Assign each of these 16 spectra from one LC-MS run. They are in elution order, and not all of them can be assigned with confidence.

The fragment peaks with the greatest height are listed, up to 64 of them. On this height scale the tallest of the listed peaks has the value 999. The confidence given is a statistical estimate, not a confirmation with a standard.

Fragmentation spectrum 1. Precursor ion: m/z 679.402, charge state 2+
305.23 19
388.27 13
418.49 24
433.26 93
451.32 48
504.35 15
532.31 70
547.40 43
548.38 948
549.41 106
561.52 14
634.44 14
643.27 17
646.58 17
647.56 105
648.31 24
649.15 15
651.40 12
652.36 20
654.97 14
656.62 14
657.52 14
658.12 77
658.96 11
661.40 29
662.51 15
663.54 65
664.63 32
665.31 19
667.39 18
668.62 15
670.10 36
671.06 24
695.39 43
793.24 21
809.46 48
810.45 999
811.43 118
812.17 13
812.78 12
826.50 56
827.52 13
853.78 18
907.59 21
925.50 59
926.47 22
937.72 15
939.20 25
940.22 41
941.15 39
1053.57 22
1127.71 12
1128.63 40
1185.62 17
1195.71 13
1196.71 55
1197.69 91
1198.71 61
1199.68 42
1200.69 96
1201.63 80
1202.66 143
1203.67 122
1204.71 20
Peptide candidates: none found

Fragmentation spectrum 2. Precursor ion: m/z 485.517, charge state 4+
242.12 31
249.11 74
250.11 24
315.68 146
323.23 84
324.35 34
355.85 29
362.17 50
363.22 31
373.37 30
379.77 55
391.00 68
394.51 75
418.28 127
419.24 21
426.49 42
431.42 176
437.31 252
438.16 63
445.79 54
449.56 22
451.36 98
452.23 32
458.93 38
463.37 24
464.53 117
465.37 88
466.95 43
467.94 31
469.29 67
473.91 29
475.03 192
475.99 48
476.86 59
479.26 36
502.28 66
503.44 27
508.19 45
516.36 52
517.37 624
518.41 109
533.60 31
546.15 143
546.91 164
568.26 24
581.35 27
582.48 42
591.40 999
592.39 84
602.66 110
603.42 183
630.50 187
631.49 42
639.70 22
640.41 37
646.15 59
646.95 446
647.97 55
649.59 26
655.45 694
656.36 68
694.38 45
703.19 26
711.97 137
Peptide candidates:
#1 [TMTpro]-IVLQN[Deamidated]GAHEVFNHR [very likely]
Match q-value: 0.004
Source protein: Quinone oxidoreductase (CRYZ, Q08257)
Position in protein: 188-201
Species: Homo sapiens
What each peak is: 418.28 b1; 419.24 b1 iso1; 437.31 y11^3+ or b5^2+; 475.03 y12^3+; 517.37 b2; 518.41 b2 iso1; 591.40 y10^2+; 630.50 b3; 631.49 b3 iso1; 655.45 y11^2+; 711.97 y12^2+

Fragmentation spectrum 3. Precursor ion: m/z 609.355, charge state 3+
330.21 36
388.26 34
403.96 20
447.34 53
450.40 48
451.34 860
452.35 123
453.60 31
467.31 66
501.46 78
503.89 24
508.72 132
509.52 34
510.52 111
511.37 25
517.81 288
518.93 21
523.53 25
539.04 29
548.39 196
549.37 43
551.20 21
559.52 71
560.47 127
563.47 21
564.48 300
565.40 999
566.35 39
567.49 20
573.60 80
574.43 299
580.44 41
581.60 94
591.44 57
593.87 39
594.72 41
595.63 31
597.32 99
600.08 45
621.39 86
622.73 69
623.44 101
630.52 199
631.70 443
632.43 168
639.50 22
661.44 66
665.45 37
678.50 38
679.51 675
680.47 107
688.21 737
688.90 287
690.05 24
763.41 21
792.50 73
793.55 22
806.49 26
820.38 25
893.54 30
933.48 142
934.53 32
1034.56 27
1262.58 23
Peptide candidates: unidentified

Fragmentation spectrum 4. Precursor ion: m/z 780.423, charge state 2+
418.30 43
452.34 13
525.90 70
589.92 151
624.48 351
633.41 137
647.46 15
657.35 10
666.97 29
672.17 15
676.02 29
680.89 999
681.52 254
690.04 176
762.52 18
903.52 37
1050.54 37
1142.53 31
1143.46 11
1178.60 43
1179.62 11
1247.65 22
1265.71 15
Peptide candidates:
#1 [TMTpro]-ITQQQFQSIY [very likely]
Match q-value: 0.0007
Source protein: Recoverin (RCVRN, P35243)
Position in protein: 44-53
Species: Homo sapiens
Specificity: one end was not made by the enzyme
What each peak is: 418.30 b1; 647.46 b3; 657.35 y5; 903.52 b5; 1050.54 b6; 1142.53 y9; 1143.46 y9 iso1; 1178.60 b7; 1179.62 b7 iso1; 1247.65 b8-H2O; 1265.71 b8

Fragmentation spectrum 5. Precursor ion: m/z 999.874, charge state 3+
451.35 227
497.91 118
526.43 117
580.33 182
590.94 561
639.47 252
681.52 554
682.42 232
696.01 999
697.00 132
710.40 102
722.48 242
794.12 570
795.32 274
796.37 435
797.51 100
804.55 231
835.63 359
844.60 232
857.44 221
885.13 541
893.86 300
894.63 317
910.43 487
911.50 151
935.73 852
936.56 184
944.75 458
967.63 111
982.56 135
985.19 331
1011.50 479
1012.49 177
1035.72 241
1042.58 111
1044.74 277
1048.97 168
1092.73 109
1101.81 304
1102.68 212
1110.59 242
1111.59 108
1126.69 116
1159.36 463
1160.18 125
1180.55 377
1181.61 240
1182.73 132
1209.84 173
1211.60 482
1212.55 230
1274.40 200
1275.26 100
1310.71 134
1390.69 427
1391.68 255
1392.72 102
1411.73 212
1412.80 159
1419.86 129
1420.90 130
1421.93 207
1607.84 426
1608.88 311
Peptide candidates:
#1 [TMTpro]-EIYFHGEPIPVTVTVTNN[Deamidated]TEK[TMTpro] [likely]
#2 [TMTpro]-EIYFHGEPIPVTVTVTN[Deamidated]NTEK[TMTpro] [long shot]
Source protein: S-arrestin (SAG, P10523)
Position in protein: 216-236
Species: Homo sapiens
What each peak is for the first candidate: 451.35 y1; 497.91 b5^2+; 526.43 b6^2+; 580.33 y2; 590.94 b7^2+; 639.47 b8^2+; 681.52 y3; 696.01 b9^2+; 710.40 b3; 794.12 b11^2+; 796.37 y4; 797.51 y4 iso1; 804.55 y12^2+; 835.63 b12-H2O^2+; 844.60 b12^2+; 857.44 b4; 885.13 b13-H2O^2+; 893.86 b13^2+; 910.43 y5; 911.50 y5 iso1; 944.75 b14^2+; 985.19 b15-H2O^2+; 1011.50 y6; 1012.49 y6 iso1; 1035.72 b16-H2O^2+; 1044.74 b16^2+; 1092.73 b17-H2O^2+; 1101.81 b17^2+; 1110.59 y7; 1111.59 y7 iso1; 1159.36 b18^2+; 1180.55 b7; 1181.61 b7 iso1; 1209.84 b19^2+; 1211.60 y8; 1212.55 y8 iso1; 1274.40 b20^2+; 1310.71 y9; 1390.69 b9; 1391.68 b9 iso1; 1411.73 y10; 1412.80 y10 iso1; 1607.84 y12; 1608.88 y12 iso1

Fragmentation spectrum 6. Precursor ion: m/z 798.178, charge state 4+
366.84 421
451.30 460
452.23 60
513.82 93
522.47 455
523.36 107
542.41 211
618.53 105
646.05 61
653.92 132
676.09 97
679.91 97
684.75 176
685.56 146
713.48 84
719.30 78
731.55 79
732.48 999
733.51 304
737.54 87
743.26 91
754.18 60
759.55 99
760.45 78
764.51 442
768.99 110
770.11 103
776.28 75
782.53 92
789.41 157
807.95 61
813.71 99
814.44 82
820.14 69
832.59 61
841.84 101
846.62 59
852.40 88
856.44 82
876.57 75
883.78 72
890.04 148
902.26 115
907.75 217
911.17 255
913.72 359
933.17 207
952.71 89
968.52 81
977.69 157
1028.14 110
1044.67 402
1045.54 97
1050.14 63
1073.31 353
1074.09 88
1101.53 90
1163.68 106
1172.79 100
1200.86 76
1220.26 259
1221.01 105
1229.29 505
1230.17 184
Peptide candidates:
#1 [TMTpro]-GQAGGGGPGTGPGLGEAGSLATC[Carbamidomethyl]ELPLAK[TMTpro] as its M+1 isotope [very likely]
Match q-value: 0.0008
Source protein: Methionine-R-sulfoxide reductase B2, mitochondrial (MSRB2, Q9Y3D2)
Position in protein: 23-51
Species: Homo sapiens
What each peak is: 366.84 y4^2+ or b6^2+; 451.30 y1; 452.23 y1 iso1; 522.47 y2; 523.36 y2 iso1; 653.92 y9^2+; 676.09 b14-H2O^2+; 684.75 b14^2+; 713.48 b15^2+; 732.48 y4 or b6; 754.18 y11^2+; 768.99 b16-H2O^2+; 782.53 y12^2+; 789.41 b7; 813.71 b17^2+; 841.84 b18^2+; 876.57 b19-H2O^2+; 911.17 y15^2+; 933.17 b20-H2O^2+; 968.52 b21-H2O^2+; 977.69 b21^2+; 1028.14 b22^2+; 1044.67 y18^2+ or b10; 1073.31 y19^2+; 1101.53 b11; 1163.68 b24-H2O^2+; 1172.79 b24^2+; 1200.86 y22^2+; 1220.26 b25-H2O^2+ or y23-H2O^2+; 1229.29 y23^2+ or b25^2+

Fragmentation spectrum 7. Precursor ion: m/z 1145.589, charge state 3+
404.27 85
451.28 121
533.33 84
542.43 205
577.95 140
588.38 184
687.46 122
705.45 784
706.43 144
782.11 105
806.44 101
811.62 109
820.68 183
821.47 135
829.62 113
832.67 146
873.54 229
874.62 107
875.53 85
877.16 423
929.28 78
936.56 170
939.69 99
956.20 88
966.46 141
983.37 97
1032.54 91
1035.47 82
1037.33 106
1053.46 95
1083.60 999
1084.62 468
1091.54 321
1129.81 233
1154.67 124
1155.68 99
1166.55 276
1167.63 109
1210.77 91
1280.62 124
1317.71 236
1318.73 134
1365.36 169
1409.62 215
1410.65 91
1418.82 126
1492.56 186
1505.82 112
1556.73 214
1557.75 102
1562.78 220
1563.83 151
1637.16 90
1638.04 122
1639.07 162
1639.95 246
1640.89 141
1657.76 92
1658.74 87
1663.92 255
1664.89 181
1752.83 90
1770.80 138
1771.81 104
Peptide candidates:
#1 [TMTpro]-VEGDTC[Carbamidomethyl]SLNEFTITGSTYAPIGEVHK[TMTpro] as its M+1 isotope [near certain]
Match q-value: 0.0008
Source protein: Sarcoplasmic/endoplasmic reticulum calcium ATPase 2 (ATP2A2, P16615)
Position in protein: 372-397
Species: Homo sapiens
What each peak is: 404.27 b1; 451.28 y1; 533.33 b2; 542.43 y7^2+; 577.95 y8^2+; 588.38 y2; 687.46 y3; 705.45 b4; 706.43 b4 iso1; 782.11 y12^2+; 806.44 b5; 832.67 y13^2+; 873.54 y5; 874.62 y5 iso1; 877.16 b13-H2O^2+ or y21^3+; 936.56 b14^2+; 939.69 y15^2+; 966.46 b6; 1035.47 b7-H2O; 1053.46 b7; 1083.60 y7; 1084.62 y7 iso1; 1154.67 y8; 1155.68 y8 iso1; 1166.55 b8; 1167.63 b8 iso1; 1280.62 b9; 1317.71 y9; 1318.73 y9 iso1; 1365.36 y22^2+ or b23-H2O^2+; 1409.62 b10; 1410.65 b10 iso1; 1418.82 y10; 1492.56 b25^2+; 1505.82 y11; 1556.73 b11; 1557.75 b11 iso1; 1562.78 y12; 1563.83 y12 iso1; 1657.76 b12; 1658.74 b12 iso1; 1663.92 y13; 1664.89 y13 iso1; 1752.83 b13-H2O; 1770.80 b13; 1771.81 b13 iso1

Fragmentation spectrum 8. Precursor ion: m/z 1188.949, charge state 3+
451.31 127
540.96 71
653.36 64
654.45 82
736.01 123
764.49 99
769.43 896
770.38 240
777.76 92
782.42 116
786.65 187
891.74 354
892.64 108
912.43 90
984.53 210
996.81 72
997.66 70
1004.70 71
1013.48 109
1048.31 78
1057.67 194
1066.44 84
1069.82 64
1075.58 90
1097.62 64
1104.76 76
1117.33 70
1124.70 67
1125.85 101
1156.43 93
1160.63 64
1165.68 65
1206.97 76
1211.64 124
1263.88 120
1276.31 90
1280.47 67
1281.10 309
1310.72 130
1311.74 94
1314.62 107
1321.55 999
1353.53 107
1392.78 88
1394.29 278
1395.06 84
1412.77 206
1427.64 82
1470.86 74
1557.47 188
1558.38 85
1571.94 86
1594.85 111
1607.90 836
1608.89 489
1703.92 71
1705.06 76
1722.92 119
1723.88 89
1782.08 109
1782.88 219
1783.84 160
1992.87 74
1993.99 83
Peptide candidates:
#1 [TMTpro]-K[TMTpro]LDDYLNTPLPEEIDAN[Deamidated]TC[Carbamidomethyl]GEDK[TMTpro] as its M+1 isotope [likely]
What each peak is: 451.31 y1; 540.96 b4^2+; 736.01 b7^2+; 786.65 b8^2+; 891.74 b10^2+ or y13^2+; 912.43 y5; 1004.70 b12^2+; 1013.48 y6; 1104.76 y17^2+; 1125.85 b14^2+; 1276.31 b17^2+; 1314.62 y9; 1427.64 y10; 1470.86 b7; 1557.47 b22^2+; 1571.94 b8; 1782.08 b10; 1782.88 y13; 1783.84 y13 iso1; 1992.87 y15; 1993.99 y15 iso1

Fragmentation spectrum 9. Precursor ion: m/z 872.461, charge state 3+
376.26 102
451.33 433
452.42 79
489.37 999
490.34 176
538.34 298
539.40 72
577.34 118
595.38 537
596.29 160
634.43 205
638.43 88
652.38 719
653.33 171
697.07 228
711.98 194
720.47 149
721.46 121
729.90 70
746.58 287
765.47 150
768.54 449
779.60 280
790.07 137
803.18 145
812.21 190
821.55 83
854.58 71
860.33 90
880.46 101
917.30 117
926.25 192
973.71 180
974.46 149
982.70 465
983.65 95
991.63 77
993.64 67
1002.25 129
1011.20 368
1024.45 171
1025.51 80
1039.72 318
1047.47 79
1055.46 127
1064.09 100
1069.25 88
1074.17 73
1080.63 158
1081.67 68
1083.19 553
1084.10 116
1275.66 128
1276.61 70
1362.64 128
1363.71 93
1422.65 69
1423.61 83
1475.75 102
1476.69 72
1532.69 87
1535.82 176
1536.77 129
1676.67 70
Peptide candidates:
#1 [TMTpro]-AIPDGSEN[Deamidated]GEFLSLDLGGSK[TMTpro] [very likely]
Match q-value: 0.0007
Source protein: Hexokinase HKDC1 (HKDC1, Q2TB90)
Position in protein: 70-89
Species: Homo sapiens
What each peak is: 376.26 b1; 451.33 y1; 452.42 y1 iso1; 489.37 b2; 490.34 b2 iso1; 538.34 y2; 539.40 y2 iso1; 577.34 y3-H2O; 595.38 y3; 596.29 y3 iso1; 634.43 y4-H2O; 638.43 b10^2+; 652.38 y4; 653.33 y4 iso1; 711.98 b11^2+; 765.47 y5; 768.54 b12^2+; 803.18 b13-H2O^2+; 821.55 y13^2+; 880.46 y6; 926.25 b15^2+; 973.71 b16-H2O^2+; 982.70 b16^2+; 993.64 y7; 1002.25 b17-H2O^2+; 1011.20 b17^2+; 1039.72 b18^2+; 1064.09 y18^2+; 1074.17 b19-H2O^2+; 1080.63 y8; 1081.67 y8 iso1; 1083.19 b19^2+; 1275.66 b10; 1276.61 b10 iso1; 1422.65 b11; 1535.82 b12; 1536.77 b12 iso1

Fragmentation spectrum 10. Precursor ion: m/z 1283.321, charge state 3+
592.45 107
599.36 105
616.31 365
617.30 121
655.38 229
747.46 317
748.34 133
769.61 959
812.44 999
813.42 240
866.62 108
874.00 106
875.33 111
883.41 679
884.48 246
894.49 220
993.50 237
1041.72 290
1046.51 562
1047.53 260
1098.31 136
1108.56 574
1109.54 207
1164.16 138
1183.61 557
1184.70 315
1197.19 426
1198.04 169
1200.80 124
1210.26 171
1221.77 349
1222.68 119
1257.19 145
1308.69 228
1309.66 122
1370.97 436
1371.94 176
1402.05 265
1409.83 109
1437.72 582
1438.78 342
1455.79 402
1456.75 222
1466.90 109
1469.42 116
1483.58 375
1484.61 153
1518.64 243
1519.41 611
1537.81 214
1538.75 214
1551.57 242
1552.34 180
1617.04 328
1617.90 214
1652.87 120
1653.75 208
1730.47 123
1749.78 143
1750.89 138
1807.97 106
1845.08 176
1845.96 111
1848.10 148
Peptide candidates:
#1 [TMTpro]-QQADFVDLSFPTISSTGPN[Deamidated]GAIIHYAPVPETNR [very likely]
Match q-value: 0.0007
Source protein: Xaa-Pro aminopeptidase 1 (XPNPEP1, Q9NQW7)
Position in protein: 372-404
Species: Homo sapiens
What each peak is: 592.45 y10^2+; 599.36 y5-NH3; 616.31 y5; 617.30 y5 iso1; 747.46 b4; 748.34 b4 iso1; 769.61 y14^2+; 812.44 y7; 813.42 y7 iso1; 875.33 y16^2+; 883.41 y8; 884.48 y8 iso1; 894.49 b5; 993.50 b6; 1041.72 y20^2+; 1046.51 y9; 1047.53 y9 iso1; 1098.31 y21^2+; 1108.56 b7; 1109.54 b7 iso1; 1183.61 y10; 1197.19 y23^2+; 1221.77 b8; 1222.68 b8 iso1; 1308.69 b9; 1309.66 b9 iso1; 1370.97 y26^2+; 1402.05 b24^2+; 1409.83 y12; 1437.72 b10-H2O; 1438.78 b10-H2O iso1; 1455.79 b10; 1456.75 b10 iso1; 1483.58 b25^2+; 1518.64 b26^2+; 1537.81 y14; 1538.75 y14 iso1; 1551.57 y29^2+; 1617.04 b28^2+; 1652.87 y15; 1653.75 b12

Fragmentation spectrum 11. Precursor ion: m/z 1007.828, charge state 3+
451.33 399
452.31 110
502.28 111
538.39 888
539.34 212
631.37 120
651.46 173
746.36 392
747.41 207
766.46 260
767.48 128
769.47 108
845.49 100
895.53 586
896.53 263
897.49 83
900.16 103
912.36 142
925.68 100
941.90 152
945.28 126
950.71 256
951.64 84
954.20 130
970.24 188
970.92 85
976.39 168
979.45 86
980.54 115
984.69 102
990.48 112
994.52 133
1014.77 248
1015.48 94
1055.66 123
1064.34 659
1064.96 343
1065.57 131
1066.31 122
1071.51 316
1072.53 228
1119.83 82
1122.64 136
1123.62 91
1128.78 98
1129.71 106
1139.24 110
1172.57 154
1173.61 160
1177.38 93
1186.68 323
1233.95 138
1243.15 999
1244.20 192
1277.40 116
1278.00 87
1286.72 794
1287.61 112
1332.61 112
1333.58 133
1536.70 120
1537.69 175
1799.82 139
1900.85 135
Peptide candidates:
#1 [TMTpro]-YYDPK[Succinyl]TC[Carbamidomethyl]GFDFTGAVEDISK[TMTpro] [very likely]
Source protein: Aspartate aminotransferase, mitochondrial (GOT2, P00505)
Position in protein: 181-200
Species: Homo sapiens
What each peak is: 451.33 y1; 452.31 y1 iso1; 538.39 y2; 539.34 y2 iso1; 631.37 b2; 651.46 y3; 746.36 b3; 747.41 b3 iso1; 766.46 y4; 767.48 y4 iso1; 845.49 y13^2+; 895.53 y5; 896.53 y5 iso1; 900.16 b11^2+; 925.68 y14^2+; 941.90 b12-NH3^2+ or b12-H2O^2+; 950.71 b12^2+; 994.52 y6; 1014.77 b14^2+; 1064.34 b15^2+; 1065.57 y7; 1071.51 b5; 1072.53 b5 iso1; 1122.64 y8; 1123.62 y8 iso1; 1128.78 b16^2+; 1129.71 y17-H2O^2+; 1172.57 b6; 1332.61 b7; 1536.70 b9

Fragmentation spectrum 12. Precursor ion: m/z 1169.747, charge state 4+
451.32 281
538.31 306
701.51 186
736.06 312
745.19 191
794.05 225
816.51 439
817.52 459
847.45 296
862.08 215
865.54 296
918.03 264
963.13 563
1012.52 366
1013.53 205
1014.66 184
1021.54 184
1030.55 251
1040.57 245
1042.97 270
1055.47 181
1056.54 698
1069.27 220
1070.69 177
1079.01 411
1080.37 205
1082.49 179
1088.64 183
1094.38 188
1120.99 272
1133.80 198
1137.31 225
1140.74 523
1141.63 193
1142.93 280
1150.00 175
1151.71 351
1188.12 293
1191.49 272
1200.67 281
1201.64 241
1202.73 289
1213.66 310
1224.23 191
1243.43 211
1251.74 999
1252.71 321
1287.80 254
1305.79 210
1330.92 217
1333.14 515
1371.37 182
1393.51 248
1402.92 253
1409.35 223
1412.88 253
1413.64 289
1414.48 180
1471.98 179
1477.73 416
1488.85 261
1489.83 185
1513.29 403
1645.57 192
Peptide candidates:
#1 [TMTpro]-QLGDFFGMSNSYAEC[Carbamidomethyl]YPATMDDMAVDS[Phospho]DEEVDYSK[TMTpro] [long shot]
#2 [TMTpro]-QLGDFFGMSNS[Phospho]YAEC[Carbamidomethyl]YPATMDDMAVDSDEEVDYSK[TMTpro] [long shot]
#3 [TMTpro]-QLGDFFGMSNSYAEC[Carbamidomethyl]YPAT[Phospho]MDDMAVDSDEEVDYSK[TMTpro] [long shot]
#4 [TMTpro]-QLGDFFGMS[Phospho]NSYAEC[Carbamidomethyl]YPATMDDMAVDSDEEVDYSK[TMTpro] [long shot]
What each peak is for the first candidate: 451.32 y1; 538.31 y2; 701.51 y3; 816.51 y4; 847.45 b5-H2O; 865.54 b5; 1012.52 b6; 1013.53 b6 iso1; 1200.67 b8; 1201.64 b8 iso1; 1213.66 b19-H2O^2+; 1251.74 y19^2+; 1333.14 y20^2+; 1477.73 y22^2+; 1488.85 b11; 1489.83 b11 iso1; 1513.29 y23^2+

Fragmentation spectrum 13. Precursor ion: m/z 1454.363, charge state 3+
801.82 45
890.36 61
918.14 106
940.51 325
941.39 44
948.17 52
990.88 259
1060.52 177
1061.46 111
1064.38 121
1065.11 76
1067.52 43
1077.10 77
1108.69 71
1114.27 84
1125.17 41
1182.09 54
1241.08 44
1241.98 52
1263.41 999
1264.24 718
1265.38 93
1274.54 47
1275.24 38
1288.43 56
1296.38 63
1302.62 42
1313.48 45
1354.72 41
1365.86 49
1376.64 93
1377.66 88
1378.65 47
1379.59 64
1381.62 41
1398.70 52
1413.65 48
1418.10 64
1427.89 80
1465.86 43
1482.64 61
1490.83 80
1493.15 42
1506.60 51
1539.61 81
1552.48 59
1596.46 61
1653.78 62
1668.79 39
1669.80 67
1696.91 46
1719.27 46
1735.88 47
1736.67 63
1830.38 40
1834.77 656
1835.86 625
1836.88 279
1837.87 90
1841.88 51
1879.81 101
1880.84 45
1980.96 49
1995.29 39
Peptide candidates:
#1 [TMTpro]-LFGGSSDLM[Oxidation]DYDNVPTTVFTPLEYGC[Carbamidomethyl]VGLSEEEAVAR as its M+2 isotope [very likely]
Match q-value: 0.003
Source protein: Thioredoxin reductase 2, mitochondrial (TXNRD2, Q9NNW7)
Position in protein: 382-418
Species: Homo sapiens
What each peak is: 890.36 y8; 918.14 b14^2+; 990.88 y18^2+; 1060.52 y10; 1061.46 y10 iso1; 1064.38 y19^2+; 1241.08 b20^2+; 1263.41 y23^2+; 1302.62 y12-NH3; 1376.64 y13; 1377.66 y13 iso1; 1506.60 b11; 1539.61 y14; 1668.79 y15; 1669.80 b28-H2O^2+; 1735.88 b13; 1834.77 b14; 1835.86 b14 iso1

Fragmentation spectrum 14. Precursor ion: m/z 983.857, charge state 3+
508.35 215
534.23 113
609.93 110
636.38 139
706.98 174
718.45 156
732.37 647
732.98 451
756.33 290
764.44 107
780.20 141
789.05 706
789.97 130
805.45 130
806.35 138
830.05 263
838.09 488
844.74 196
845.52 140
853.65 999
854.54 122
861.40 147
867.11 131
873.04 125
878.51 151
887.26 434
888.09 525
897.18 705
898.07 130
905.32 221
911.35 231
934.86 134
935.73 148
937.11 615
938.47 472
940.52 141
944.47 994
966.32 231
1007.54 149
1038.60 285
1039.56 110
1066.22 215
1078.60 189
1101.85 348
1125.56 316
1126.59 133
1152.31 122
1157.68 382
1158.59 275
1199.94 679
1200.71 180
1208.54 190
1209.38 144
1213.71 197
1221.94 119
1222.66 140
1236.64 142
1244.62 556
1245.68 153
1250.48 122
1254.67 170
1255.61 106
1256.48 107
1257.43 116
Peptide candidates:
#1 [TMTpro]-LSNVSSSGSINLLESPQLATLAEDVT [toss-up]
What each peak is: 534.23 y5; 718.45 b4; 789.05 b13^2+; 805.45 b5; 853.65 b14^2+; 888.09 b15-H2O^2+; 897.18 b15^2+; 1066.22 b18^2+; 1101.85 b19^2+; 1152.31 b20^2+; 1157.68 y11; 1158.59 y11 iso1; 1199.94 b21-H2O^2+; 1236.64 b10; 1244.62 y12; 1245.68 y12 iso1

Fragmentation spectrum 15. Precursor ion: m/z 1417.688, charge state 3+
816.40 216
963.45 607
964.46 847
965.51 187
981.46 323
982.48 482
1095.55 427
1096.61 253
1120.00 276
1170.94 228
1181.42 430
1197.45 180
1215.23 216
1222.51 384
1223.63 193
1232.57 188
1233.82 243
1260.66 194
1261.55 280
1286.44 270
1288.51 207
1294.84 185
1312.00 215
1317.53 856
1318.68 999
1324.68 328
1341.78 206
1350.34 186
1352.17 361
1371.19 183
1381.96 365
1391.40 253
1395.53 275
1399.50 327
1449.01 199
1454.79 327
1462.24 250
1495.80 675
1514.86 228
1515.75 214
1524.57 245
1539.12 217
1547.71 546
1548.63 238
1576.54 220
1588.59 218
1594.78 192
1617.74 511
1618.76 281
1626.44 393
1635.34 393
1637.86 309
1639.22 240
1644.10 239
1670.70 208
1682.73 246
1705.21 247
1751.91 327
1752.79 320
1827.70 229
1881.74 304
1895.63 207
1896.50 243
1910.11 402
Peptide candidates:
#1 [TMTpro]-EDSTMILQTGQEIMELDTSGFATQGPTVFAGNIGDNR as its M+3 isotope [likely]
#2 [TMTpro]-EDSTMILQ[Deamidated]TGQEIMELDTSGFATQGPTVFAGNIGDNR as its M+2 isotope [long shot]
#3 [TMTpro]-EDSTMILQTGQEIMELDTSGFATQ[Deamidated]GPTVFAGNIGDNR as its M+2 isotope [long shot]
What each peak is for the first candidate: 816.40 y8; 963.45 y9; 981.46 b6; 1120.00 y22^2+ or b17^2+; 1170.94 b18^2+; 1222.51 b8; 1223.63 b8 iso1; 1233.82 b20-H2O^2+; 1260.66 y12; 1317.53 y13; 1617.74 y16; 1618.76 y16 iso1; 1637.86 b12; 1881.74 b14

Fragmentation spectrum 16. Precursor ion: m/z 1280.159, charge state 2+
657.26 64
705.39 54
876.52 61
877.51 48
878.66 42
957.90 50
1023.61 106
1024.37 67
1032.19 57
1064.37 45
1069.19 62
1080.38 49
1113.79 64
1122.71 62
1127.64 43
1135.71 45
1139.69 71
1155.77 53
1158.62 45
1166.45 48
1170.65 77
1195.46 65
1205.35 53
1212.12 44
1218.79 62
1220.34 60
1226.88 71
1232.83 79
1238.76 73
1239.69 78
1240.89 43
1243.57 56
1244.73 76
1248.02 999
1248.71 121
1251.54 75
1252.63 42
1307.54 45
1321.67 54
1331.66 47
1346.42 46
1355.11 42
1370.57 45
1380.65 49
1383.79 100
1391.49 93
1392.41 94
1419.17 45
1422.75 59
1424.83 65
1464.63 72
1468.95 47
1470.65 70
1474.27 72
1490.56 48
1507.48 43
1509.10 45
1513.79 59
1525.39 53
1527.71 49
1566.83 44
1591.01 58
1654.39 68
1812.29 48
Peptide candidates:
#1 [TMTpro]-IESLEFLDEM[Oxidation]ELLEQLMR as its M+1 isotope [toss-up]
#2 [TMTpro]-IESLEFLDEMELLEQLM[Oxidation]R as its M+1 isotope [long shot]
What each peak is for the first candidate: 876.52 b5; 1023.61 b6; 1251.54 b8; 1252.63 b8 iso1; 1307.54 y10; 1380.65 b9; 1422.75 y11; 1527.71 b10

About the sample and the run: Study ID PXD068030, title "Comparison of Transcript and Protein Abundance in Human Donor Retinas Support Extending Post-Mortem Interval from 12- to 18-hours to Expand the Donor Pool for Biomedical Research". This one is from Homo sapiens. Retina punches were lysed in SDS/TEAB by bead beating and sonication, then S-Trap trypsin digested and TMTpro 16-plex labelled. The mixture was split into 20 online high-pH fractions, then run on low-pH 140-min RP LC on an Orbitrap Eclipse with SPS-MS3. Recorded for this sample: material: retina (macular punch inferior to fovea); mixed in multiplex: post-mortem interval 12 h and 18 h, 7 donors; fraction: high pH fraction 26% acetonitrile. Proteins were digested with trypsin. The measurements used Orbitrap Eclipse as the mass spectrometer and CID for fragmentation. Fragments were measured at unit resolution, so match them within 0.5 m/z.